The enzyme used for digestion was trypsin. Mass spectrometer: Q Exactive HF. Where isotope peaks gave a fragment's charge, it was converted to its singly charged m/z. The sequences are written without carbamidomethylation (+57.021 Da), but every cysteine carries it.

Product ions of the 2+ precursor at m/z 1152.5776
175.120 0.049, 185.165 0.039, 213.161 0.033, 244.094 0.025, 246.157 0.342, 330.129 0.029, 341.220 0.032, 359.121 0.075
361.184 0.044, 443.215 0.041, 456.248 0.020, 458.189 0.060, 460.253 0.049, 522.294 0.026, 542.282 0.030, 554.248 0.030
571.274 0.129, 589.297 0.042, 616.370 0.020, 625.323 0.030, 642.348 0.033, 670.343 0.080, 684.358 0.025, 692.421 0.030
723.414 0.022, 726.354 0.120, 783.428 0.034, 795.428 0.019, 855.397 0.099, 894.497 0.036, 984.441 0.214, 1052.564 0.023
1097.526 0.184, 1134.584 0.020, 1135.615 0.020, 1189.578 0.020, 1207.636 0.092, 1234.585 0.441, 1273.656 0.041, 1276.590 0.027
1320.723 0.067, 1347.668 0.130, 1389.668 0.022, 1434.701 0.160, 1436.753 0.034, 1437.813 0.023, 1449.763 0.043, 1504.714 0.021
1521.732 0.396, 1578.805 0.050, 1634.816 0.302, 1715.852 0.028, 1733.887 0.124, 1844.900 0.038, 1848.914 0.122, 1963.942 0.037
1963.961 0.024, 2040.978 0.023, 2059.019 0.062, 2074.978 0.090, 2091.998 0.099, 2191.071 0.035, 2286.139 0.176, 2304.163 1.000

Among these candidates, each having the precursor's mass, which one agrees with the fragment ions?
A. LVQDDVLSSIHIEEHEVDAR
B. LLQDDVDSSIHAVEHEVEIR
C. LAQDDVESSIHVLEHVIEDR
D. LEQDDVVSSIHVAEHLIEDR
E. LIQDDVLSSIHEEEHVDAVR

A, sequence LVQDDVLSSIHIEEHEVDAR.

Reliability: 99%
Ion assignments:
ion	m/z
y1	175.120
a2	185.165
b2	213.161
internal QD	244.094
y2	246.157
internal DDV	330.129
b3	341.220
internal QDD	359.121
y3	361.184
internal DDVL	443.215
b4	456.248
internal VQDD	458.189
y4	460.253
b5-NH3	554.248
b5	571.274
y5	589.297
a6	642.348
b6	670.343
y6	726.354
b7	783.428
y7	855.397
y8	984.441
b10-H2O	1052.564
y9	1097.526
b11	1207.636
y10	1234.585
b12	1320.723
y11	1347.668
y12	1434.701
b13	1449.763
y13-NH3	1504.714
y13	1521.732
b14	1578.805
y14	1634.816
b15	1715.852
y15	1733.887
b16	1844.900
y16	1848.914
y17	1963.942
b18-H2O	2040.978
b18	2059.019
y18-NH3	2074.978
y18	2091.998
y19	2191.071
precursor	2304.163